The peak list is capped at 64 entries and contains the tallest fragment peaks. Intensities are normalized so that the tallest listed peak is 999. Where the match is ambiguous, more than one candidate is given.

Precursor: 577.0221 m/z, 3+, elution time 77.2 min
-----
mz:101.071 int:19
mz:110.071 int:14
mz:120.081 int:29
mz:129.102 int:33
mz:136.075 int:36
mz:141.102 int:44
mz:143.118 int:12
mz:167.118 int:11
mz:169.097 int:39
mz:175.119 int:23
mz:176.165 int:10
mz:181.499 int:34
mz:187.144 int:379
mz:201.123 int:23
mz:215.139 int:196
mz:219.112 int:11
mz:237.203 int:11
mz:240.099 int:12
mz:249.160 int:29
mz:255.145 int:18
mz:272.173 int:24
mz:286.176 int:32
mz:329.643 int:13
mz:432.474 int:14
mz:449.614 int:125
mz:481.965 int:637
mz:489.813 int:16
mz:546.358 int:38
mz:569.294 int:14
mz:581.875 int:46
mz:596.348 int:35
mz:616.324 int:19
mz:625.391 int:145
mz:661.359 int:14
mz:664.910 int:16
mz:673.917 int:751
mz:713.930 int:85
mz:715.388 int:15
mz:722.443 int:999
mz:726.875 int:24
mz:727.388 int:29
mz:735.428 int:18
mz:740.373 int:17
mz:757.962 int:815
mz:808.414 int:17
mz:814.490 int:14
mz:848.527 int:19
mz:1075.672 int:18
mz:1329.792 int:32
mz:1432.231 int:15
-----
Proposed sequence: TLAPPSALLLRPQVPR
Match confidence: confident, 99%
PTMs: none
Theoretical neutral mass: 1728.0410 Da
Precursor error: +2.0 ppm
Matched intensity: 88%
Bond coverage: 10 of 15
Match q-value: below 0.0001
Precursor neutral mass: 1728.044 Da
Fragment annotation:
-----
mz:101.071 int:19 <immonium Q>
mz:110.071 int:14 <n/a>
mz:120.081 int:29 <n/a>
mz:129.102 int:33 <n/a>
mz:136.075 int:36 <n/a>
mz:141.102 int:44 <int(AP-CO)>
mz:143.118 int:12 <n/a>
mz:167.118 int:11 <n/a>
mz:169.097 int:39 <int(AP)>
mz:175.119 int:23 <y1>
mz:176.165 int:10 <n/a>
mz:181.499 int:34 <n/a>
mz:187.144 int:379 <a2>
mz:201.123 int:23 <n/a>
mz:215.139 int:196 <b2>
mz:219.112 int:11 <n/a>
mz:237.203 int:11 <n/a>
mz:240.099 int:12 <n/a>
mz:249.160 int:29 <n/a>
mz:255.145 int:18 <y2-NH3>
mz:272.173 int:24 <y2>
mz:286.176 int:32 <b3>
mz:329.643 int:13 <n/a>
mz:432.474 int:14 <n/a>
mz:449.614 int:125 <n/a>
mz:481.965 int:637 <y13+++>
mz:489.813 int:16 <y8++>
mz:546.358 int:38 <y9++>
mz:569.294 int:14 <n/a>
mz:581.875 int:46 <y10++>
mz:596.348 int:35 <y5>
mz:616.324 int:19 <n/a>
mz:625.391 int:145 <y11++>
mz:661.359 int:14 <n/a>
mz:664.910 int:16 <y12-H2O++>
mz:673.917 int:751 <y12++>
mz:713.930 int:85 <y13-NH3++>
mz:715.388 int:15 <n/a>
mz:722.443 int:999 <y13++>
mz:726.875 int:24 <n/a>
mz:727.388 int:29 <n/a>
mz:735.428 int:18 <y6-NH3>
mz:740.373 int:17 <n/a>
mz:757.962 int:815 <y14++>
mz:808.414 int:17 <n/a>
mz:814.490 int:14 <n/a>
mz:848.527 int:19 <n/a>
mz:1075.672 int:18 <n/a>
mz:1329.792 int:32 <y12-NH3>
mz:1432.231 int:15 <n/a>
-----

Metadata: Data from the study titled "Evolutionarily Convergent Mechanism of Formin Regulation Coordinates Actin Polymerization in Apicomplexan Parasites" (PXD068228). The origin of the sample is Toxoplasma gondii ME49. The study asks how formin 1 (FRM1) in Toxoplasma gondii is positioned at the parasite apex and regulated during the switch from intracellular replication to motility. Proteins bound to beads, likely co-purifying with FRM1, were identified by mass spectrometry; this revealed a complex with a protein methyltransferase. The sample: strain: ME49; extract: in-gel tryptic digest. enzyme=trypsin. Data acquired on Orbitrap Eclipse.